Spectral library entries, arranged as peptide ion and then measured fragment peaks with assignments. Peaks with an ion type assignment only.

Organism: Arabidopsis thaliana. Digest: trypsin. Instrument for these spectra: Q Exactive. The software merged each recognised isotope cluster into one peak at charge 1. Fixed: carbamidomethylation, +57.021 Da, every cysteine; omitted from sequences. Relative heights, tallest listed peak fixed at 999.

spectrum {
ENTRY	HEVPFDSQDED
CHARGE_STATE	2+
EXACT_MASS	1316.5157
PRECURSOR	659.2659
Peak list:
m/z 101.071, intensità 134 imm Q
m/z 102.055, intensità 142 imm E
m/z 110.072, intensità 253 imm H
m/z 120.081, intensità 269 imm F
m/z 134.045, intensità 142 y1
m/z 216.098, intensità 282 int(SQ)
m/z 244.093, intensità 95 int(QD)
m/z 245.076, intensità 999 y2-H2O
m/z 267.108, intensità 499 b2
m/z 348.167, intensità 569 b3-H2O
m/z 366.177, intensità 951 b3
m/z 610.297, intensità 505 b5
m/z 690.269, intensità 120 int(PFDSQD)
m/z 725.319, intensità 414 b6
m/z 1055.447, intensità 233 b9
}
Chance of being right: 99%